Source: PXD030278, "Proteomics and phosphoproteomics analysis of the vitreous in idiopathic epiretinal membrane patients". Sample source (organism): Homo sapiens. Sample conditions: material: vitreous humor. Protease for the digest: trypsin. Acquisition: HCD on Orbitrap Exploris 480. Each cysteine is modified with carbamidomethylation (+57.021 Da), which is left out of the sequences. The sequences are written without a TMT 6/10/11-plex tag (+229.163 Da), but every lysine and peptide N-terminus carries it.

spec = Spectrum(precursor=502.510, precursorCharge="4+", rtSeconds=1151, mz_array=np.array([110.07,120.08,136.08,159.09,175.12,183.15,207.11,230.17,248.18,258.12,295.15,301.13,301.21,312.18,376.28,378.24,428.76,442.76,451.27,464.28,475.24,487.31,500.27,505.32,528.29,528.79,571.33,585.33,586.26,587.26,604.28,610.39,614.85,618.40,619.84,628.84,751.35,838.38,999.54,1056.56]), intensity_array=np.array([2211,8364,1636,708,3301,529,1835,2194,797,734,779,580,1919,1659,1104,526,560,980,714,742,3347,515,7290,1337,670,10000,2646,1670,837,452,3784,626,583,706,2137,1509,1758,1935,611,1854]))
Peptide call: RLQQEDGISFEYHR
Probability correct: 99%
Calculated mass: 2006.0173 Da
Matched intensity: 73%
Source protein: Carboxypeptidase E (CPE, P16870)
Protein positions: 42-55
Measured neutral mass: 2006.011 Da
Residues the ladder does not order: R1-Q4, E11-Y12
Peak assignments: 110.07 imm. H; 120.08 imm. F; 136.08 imm. Y; 175.12 y1; 230.17 whole tag; 295.15 y2-NH3; 301.13 int YH; 312.18 y2; 378.24 b4 2+; 442.76 b5 2+; 500.27 b6 2+; 528.79 b7 2+; 585.33 b8 2+; 587.26 y4-NH3; 604.28 y4; 610.39 b3-NH3; 619.84 b9-H2O 2+; 628.84 b9 2+; 751.35 y5; 838.38 y6; 999.54 b6; 1056.56 b7